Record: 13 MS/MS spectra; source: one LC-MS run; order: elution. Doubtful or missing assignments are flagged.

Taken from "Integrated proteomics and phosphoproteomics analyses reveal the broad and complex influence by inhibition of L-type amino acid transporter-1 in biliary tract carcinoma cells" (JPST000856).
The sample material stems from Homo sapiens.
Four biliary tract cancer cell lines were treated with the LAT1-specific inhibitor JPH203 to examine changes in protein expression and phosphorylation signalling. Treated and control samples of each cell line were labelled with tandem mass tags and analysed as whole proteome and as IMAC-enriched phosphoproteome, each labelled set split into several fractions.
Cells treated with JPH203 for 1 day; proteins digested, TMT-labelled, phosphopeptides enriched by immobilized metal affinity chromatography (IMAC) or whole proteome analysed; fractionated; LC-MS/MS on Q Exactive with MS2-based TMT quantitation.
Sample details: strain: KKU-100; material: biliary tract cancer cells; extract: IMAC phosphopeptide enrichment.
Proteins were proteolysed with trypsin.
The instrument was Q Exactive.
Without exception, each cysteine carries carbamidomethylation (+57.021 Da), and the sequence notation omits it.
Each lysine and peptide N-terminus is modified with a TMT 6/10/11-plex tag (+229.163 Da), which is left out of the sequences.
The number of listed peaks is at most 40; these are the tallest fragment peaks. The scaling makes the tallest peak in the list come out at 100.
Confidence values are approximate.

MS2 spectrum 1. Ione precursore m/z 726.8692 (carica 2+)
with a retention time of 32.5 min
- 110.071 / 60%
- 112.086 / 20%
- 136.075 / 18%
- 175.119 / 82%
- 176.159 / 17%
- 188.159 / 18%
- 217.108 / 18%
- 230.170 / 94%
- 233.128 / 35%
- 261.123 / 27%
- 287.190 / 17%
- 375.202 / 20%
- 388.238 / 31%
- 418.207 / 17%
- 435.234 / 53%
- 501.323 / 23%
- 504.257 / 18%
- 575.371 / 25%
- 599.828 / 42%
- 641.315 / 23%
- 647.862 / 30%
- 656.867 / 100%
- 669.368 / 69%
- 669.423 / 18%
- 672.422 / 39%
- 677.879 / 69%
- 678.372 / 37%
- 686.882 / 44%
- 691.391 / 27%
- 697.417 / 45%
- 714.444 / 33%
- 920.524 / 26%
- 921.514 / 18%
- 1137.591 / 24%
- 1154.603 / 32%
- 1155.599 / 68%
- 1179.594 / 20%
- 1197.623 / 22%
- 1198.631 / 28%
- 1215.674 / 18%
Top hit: GTLGRHS[Phospho]PYR, very high
Modified residues: phosphorylation on S7; Intensity explained: 44%
Labelled peaks:
imm. H 110.071
imm. R-NH3 112.086
imm. Y 136.075
y1+ 175.119
cleaved tag 230.170
b1+ 287.190
b2+ 388.238
y3-NH3+ 418.207
y3+ 435.234
b3+ 501.323
y4-H3PO4+ 504.257
y5-H3PO4+ 641.315
p-H3PO4++ 677.879
b5-NH3+ 697.417
b5+ 714.444
b7-H3PO4+ 920.524

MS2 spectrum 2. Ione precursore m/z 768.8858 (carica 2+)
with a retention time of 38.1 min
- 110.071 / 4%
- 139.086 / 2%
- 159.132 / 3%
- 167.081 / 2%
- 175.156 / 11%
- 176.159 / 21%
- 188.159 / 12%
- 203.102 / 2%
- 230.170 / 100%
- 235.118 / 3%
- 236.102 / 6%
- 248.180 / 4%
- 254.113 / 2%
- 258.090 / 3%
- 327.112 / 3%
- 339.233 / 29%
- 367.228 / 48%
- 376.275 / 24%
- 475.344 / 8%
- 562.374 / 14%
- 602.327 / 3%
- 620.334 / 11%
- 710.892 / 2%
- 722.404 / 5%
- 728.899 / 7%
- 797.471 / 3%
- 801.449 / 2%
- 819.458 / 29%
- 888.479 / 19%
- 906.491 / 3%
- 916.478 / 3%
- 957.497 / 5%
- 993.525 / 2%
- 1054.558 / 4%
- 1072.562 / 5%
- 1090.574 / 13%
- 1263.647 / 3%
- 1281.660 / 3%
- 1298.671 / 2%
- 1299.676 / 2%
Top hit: HPSS[Phospho]PCSVK, low / HPS[Phospho]SPCSVK, low
The peaks do not settle the modification site.
Labelled peaks for the first candidate:
imm. H 110.071
cleaved tag 230.170
PC internal 258.090
a1+ 339.233
b1+ 367.228
y1+ 376.275
y2+ 475.344
y3+ 562.374
b4-H3PO4+ 620.334
y4+ 722.404
y5-H2O+ 801.449
y5+ 819.458
y6-H3PO4+ 888.479
y8-H3PO4+ 1072.562

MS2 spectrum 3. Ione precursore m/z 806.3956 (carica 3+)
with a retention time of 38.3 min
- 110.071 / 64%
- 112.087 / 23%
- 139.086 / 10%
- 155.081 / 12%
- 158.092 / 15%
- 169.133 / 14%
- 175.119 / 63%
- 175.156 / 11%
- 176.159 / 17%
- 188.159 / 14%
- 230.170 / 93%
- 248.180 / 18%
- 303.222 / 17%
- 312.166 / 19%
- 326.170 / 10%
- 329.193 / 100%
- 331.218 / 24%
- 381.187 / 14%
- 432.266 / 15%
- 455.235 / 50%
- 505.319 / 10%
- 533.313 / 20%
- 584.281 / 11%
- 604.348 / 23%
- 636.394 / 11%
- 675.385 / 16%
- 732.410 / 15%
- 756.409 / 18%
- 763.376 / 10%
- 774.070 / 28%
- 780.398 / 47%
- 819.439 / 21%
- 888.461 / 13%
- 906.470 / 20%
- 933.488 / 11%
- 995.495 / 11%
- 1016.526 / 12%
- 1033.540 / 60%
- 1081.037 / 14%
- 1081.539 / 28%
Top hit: TTTAAGSSHSRPGVPVEGS[Phospho]PGR, very high
Modified residues: phosphorylation on S19; Intensity explained: 76%
Labelled peaks:
imm. H 110.071
imm. R-NH3 112.087
PG internal 155.081
y1-NH3+ 158.092
y1+ 175.119
cleaved tag 230.170
a1+ 303.222
y3-NH3+ 312.166
PVE internal 326.170
y3+ 329.193
b1+ 331.218
b2+ 432.266
y5-H3PO4+ 455.235
a3+ 505.319
b3+ 533.313
y6-H3PO4+ 584.281
b4+ 604.348
b5+ 675.385
b6+ 732.410
y8-H3PO4+ 780.398
b7+ 819.439
b8-H2O+ 888.461
b8+ 906.470
y11-H3PO4+ 1033.540

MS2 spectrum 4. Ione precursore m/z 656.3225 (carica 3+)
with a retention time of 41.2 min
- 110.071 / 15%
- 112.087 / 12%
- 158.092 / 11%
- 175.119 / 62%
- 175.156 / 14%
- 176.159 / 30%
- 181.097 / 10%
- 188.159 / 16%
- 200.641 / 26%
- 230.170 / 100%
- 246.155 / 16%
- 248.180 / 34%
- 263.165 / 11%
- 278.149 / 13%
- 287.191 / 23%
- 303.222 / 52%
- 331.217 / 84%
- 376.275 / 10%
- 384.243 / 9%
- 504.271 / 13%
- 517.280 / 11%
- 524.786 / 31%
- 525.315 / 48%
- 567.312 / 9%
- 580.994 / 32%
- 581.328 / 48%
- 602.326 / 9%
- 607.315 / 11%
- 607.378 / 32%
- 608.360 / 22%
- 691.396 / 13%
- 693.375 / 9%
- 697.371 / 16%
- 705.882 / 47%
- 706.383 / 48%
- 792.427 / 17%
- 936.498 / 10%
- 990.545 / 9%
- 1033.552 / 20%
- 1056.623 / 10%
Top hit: TPPM[Oxidation]M[Oxidation]PGS[Phospho]QRPLSAR, moderate / TPPM[Oxidation]M[Oxidation]PGSQRPLS[Phospho]AR, very low
The peaks do not settle the modification site.
Labelled peaks for the first candidate:
imm. R-NH3 112.087
y1-NH3+ 158.092
y1+ 175.119
cleaved tag 230.170
y2+ 246.155
y5-H2O++ 263.165
a1+ 303.222
b1+ 331.217
b3+ 525.315
b4-CH4SO+ 608.360

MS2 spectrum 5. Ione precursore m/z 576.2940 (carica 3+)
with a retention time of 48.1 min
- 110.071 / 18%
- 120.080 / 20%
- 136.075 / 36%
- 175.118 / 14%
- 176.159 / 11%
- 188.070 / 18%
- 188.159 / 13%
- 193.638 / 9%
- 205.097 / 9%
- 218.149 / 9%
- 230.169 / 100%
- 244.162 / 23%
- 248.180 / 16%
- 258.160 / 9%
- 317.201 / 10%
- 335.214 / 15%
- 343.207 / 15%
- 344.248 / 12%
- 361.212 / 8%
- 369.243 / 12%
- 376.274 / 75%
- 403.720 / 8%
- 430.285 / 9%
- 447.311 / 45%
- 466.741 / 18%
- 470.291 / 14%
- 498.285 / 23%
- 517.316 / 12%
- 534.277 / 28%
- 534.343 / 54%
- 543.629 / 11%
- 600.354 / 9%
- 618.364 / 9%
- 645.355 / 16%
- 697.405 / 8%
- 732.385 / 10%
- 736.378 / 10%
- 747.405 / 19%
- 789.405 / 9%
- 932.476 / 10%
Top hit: REFSGGS[Phospho]YSAK, high
Modified residues: phosphorylation on S7; Intensity explained: 62%
Labelled peaks:
imm. F 120.080
imm. Y 136.075
b1++ 193.638
cleaved tag 230.169
b2++ 258.160
y1+ 376.274
b5++ 403.720
y2-NH3+ 430.285
y2+ 447.311
b7-H3PO4++ 466.741
b2-NH3+ 498.285
y3-NH3+ 517.316
y3+ 534.343
p-H3PO4+++ 543.629
b3-NH3+ 645.355
y4+ 697.405
b4-NH3+ 732.385
b5-NH3+ 789.405
b7-H3PO4+ 932.476

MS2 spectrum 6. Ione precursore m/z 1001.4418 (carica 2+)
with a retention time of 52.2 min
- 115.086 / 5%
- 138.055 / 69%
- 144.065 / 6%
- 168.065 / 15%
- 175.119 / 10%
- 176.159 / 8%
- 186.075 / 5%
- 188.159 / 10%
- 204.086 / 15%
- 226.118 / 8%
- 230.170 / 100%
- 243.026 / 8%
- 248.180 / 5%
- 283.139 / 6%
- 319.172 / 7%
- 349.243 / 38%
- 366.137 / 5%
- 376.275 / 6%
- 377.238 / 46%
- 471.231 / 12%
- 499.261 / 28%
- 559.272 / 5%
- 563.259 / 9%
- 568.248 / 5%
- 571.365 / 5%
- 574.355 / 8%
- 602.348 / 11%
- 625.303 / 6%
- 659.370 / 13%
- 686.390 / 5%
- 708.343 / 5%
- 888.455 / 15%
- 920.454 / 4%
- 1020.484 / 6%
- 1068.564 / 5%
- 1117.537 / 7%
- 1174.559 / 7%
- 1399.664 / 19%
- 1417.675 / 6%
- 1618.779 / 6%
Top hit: FPQGPPSQM[Oxidation]GS[Phospho]PM[Oxidation]GSR, high
Modified residues: oxidation on M9, phosphorylation on S11 and oxidation on M13; Intensity explained: 50%
Labelled peaks:
y1+ 175.119
cleaved tag 230.170
PQG internal 283.139
y3+ 319.172
a1+ 349.243
b1+ 377.238
y5-CH4SO+ 499.261
y5+ 563.259
a3+ 574.355
b3+ 602.348
b4+ 659.370
b8+ 1068.564

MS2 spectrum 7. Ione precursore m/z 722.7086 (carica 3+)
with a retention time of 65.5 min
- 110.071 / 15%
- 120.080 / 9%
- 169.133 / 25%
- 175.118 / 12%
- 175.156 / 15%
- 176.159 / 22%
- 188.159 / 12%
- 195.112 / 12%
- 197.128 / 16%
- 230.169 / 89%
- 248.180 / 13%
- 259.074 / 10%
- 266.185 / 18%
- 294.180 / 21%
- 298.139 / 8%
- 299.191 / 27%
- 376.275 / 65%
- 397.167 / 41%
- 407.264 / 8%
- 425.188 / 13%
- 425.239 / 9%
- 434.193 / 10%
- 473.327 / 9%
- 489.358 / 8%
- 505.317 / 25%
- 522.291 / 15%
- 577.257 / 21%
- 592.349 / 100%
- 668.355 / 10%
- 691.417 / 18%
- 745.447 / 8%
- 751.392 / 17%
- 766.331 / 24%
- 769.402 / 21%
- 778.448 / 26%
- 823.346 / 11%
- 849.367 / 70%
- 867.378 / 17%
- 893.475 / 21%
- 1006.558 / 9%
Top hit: S[Phospho]PTGNTPPVIDSVSEK, very high
Modified residues: phosphorylation on S1; Intensity explained: 74%
Labelled peaks:
PV-CO internal 169.133
PP internal 195.112
PV internal 197.128
cleaved tag 230.169
PPV internal 294.180
y1+ 376.275
b1+ 397.167
PPVI internal 407.264
PVID internal 425.239
y2+ 505.317
PPVID internal 522.291
b3-H2O+ 577.257
y3+ 592.349
b5-H3PO4+ 668.355
y4+ 691.417
b5+ 766.331
b6-H3PO4+ 769.402
y5+ 778.448
b6-H2O+ 849.367
b6+ 867.378
y6+ 893.475
y7+ 1006.558

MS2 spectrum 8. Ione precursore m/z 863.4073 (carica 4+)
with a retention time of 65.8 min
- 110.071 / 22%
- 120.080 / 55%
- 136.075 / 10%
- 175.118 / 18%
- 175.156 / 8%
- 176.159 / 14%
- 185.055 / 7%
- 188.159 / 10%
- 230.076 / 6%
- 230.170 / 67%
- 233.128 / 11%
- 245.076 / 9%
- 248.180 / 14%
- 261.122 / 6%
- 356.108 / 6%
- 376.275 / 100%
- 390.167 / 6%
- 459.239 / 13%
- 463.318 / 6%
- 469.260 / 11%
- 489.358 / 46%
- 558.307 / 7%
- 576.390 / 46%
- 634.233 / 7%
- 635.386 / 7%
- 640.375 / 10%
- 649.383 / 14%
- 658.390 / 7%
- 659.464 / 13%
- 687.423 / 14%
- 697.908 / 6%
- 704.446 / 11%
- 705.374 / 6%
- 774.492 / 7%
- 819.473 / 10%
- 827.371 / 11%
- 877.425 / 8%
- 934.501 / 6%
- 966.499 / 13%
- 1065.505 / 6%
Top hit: RKLS[Phospho]SSSEPY[Phospho]EEDEFNDDQSIK, low / RKLSSSS[Phospho]EPY[Phospho]EEDEFNDDQSIK, very low / RKLSSS[Phospho]SEPY[Phospho]EEDEFNDDQSIK, very low / RKLS[Phospho]SSS[Phospho]EPYEEDEFNDDQSIK, very low
The peaks do not settle the modification site.
Labelled peaks for the first candidate:
imm. F 120.080
imm. Y 136.075
ND internal 230.076
cleaved tag 230.170
ED internal 245.076
y1+ 376.275
y6-NH3++ 459.239
b4-H3PO4++ 463.318
y2+ 489.358
y3+ 576.390
b8-H3PO4++ 658.390
y4-NH3+ 687.423
y4+ 704.446
y5+ 819.473
b10++ 877.425
y6+ 934.501

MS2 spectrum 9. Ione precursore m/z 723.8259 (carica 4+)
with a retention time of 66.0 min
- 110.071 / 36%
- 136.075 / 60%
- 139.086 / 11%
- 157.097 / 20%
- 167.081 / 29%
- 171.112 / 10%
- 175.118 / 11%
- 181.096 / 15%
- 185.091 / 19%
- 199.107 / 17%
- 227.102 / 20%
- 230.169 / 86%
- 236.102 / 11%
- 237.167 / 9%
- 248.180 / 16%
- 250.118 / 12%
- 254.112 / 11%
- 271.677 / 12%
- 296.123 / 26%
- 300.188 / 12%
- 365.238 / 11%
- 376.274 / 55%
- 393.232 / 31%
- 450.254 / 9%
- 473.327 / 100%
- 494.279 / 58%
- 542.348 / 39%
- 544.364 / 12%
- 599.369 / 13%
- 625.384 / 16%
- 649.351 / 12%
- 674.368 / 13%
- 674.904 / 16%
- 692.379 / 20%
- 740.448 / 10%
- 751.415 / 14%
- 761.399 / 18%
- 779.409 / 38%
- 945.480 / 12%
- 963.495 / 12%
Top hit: YTPTSPSYSPSSPEYT[Phospho]PTS[Phospho]PK, low / YTPTSPSYS[Phospho]PSSPEYTPTS[Phospho]PK, very low / YTPTSPSYSPSS[Phospho]PEYTPTS[Phospho]PK, very low
The peaks do not settle the modification site.
Labelled peaks for the first candidate:
imm. Y 136.075
SP-CO internal 157.097
SP-H2O internal 167.081
TP-CO internal 171.112
TP-H2O internal 181.096
SP internal 185.091
TP internal 199.107
PE internal 227.102
cleaved tag 230.169
y2++ 237.167
y3-H3PO4++ 271.677
a1+ 365.238
y1+ 376.274
b1+ 393.232
y2+ 473.327
b2+ 494.279
y3-H3PO4+ 542.348
b4-H2O+ 674.368
b4+ 692.379
y5-H3PO4+ 740.448
a5+ 751.415
b5-H2O+ 761.399
b5+ 779.409
b7-H2O+ 945.480
b7+ 963.495

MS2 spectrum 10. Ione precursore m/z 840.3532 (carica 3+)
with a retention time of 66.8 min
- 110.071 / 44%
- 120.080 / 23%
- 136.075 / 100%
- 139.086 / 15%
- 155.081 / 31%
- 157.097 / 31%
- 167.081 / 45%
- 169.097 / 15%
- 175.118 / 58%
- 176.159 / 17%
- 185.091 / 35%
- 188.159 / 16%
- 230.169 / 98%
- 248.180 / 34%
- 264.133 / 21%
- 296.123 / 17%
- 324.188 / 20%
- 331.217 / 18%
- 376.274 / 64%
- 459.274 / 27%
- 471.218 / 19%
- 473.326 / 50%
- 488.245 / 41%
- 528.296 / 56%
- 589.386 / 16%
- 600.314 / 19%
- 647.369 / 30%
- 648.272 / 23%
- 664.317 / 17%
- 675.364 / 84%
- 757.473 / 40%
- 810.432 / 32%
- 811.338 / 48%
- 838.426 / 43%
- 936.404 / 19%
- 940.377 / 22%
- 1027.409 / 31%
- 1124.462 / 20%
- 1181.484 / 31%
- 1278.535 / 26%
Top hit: TQS[Phospho]FYMSSPGPSEYCPSER, very high
Modified residues: phosphorylation on S3; Intensity explained: 66%
Labelled peaks:
imm. F 120.080
imm. Y 136.075
PG internal 155.081
SP-CO internal 157.097
SP-H2O internal 167.081
y1+ 175.118
SP internal 185.091
cleaved tag 230.169
b1+ 331.217
b2+ 459.274
y4-NH3+ 471.218
y4+ 488.245
b3-H3PO4+ 528.296
y5+ 648.272
b4-H3PO4+ 675.364
y6+ 811.338
b5-H3PO4+ 838.426
b5+ 936.404
y7+ 940.377
y8+ 1027.409
y9+ 1124.462
y10+ 1181.484
y11+ 1278.535

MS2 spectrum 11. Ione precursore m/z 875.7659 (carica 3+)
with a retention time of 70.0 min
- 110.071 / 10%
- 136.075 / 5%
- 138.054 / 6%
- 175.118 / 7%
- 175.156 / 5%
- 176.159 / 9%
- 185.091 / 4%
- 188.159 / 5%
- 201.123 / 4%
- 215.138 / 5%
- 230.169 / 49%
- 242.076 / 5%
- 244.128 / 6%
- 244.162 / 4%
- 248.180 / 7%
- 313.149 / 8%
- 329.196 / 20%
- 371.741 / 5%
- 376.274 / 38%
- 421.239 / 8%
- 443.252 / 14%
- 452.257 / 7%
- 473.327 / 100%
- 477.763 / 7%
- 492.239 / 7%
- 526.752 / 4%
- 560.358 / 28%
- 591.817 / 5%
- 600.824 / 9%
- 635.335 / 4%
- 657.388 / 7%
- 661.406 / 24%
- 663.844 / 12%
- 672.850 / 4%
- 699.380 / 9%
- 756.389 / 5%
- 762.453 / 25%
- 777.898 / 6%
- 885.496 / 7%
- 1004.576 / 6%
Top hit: TRTS[Phospho]IDS[Phospho]IDSGVELTTSPK, very low / TRTS[Phospho]IDSIDS[Phospho]GVELTTSPK, very low / TRT[Phospho]SIDS[Phospho]IDSGVELTTSPK, very low / TRT[Phospho]SIDSIDS[Phospho]GVELTTSPK, very low
The peaks do not settle the modification site.
Labelled peaks for the first candidate:
SP internal 185.091
LT internal 215.138
cleaved tag 230.169
SGV internal 244.128
b2++ 244.162
b4-H3PO4++ 329.196
y1+ 376.274
b6-H3PO4++ 443.252
y2+ 473.327
b6++ 492.239
b7-H3PO4++ 526.752
y3+ 560.358
b4-H3PO4+ 657.388
y4+ 661.406
y5+ 762.453
b6-H3PO4+ 885.496
y7+ 1004.576

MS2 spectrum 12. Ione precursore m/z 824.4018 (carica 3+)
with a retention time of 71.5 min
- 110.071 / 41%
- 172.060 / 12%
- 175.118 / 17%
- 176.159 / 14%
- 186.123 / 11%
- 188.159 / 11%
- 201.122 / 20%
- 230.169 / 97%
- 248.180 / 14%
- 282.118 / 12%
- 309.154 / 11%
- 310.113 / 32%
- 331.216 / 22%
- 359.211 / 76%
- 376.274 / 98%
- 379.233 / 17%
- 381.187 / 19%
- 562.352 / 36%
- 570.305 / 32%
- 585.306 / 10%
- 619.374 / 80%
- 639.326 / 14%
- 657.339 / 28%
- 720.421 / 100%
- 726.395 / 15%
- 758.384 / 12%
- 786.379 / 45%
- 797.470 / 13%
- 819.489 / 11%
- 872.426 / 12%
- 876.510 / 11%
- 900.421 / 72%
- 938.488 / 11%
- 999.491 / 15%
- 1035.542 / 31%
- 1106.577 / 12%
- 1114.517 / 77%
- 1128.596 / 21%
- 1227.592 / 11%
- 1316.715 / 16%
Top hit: EPNSENVDISS[Phospho]GGGVTGWK, low / EPNSENVDIS[Phospho]SGGGVTGWK, low
The peaks do not settle the modification site.
Labelled peaks for the first candidate:
IS internal 201.122
cleaved tag 230.169
a1+ 331.216
b1+ 359.211
y1+ 376.274
y2+ 562.352
b3+ 570.305
y3+ 619.374
b4-H2O+ 639.326
b4+ 657.339
y4+ 720.421
a5+ 758.384
b5+ 786.379
y5+ 819.489
a6+ 872.426
y6+ 876.510
b6+ 900.421
b7+ 999.491
b8+ 1114.517
b9+ 1227.592

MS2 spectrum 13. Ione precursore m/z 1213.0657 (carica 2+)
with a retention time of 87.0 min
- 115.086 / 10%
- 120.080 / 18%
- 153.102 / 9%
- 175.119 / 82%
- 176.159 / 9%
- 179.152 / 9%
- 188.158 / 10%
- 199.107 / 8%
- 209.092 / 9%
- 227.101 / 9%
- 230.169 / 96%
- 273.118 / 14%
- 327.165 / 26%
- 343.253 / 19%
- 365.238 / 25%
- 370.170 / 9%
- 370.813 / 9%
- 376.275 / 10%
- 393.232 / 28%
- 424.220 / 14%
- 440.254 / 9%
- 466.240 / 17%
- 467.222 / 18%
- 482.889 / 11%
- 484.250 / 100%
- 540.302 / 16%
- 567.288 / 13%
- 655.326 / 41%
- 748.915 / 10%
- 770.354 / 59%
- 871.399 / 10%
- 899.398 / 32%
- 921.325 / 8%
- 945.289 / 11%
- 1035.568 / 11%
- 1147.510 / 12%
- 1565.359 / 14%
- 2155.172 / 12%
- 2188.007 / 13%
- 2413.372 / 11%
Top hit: YFDDEFTAQSITIT[Phospho]PPDR, high
Modified residues: phosphorylation on T14; Intensity explained: 69%
Labelled peaks:
imm. F 120.080
y1+ 175.119
cleaved tag 230.169
y2-NH3+ 273.118
a1+ 365.238
y3-NH3+ 370.170
b1+ 393.232
y4-H2O+ 466.240
y4-NH3+ 467.222
y4+ 484.250
b2+ 540.302
y5-H3PO4+ 567.288
b3+ 655.326
b4+ 770.354
a5+ 871.399
b5+ 899.398
b7+ 1147.510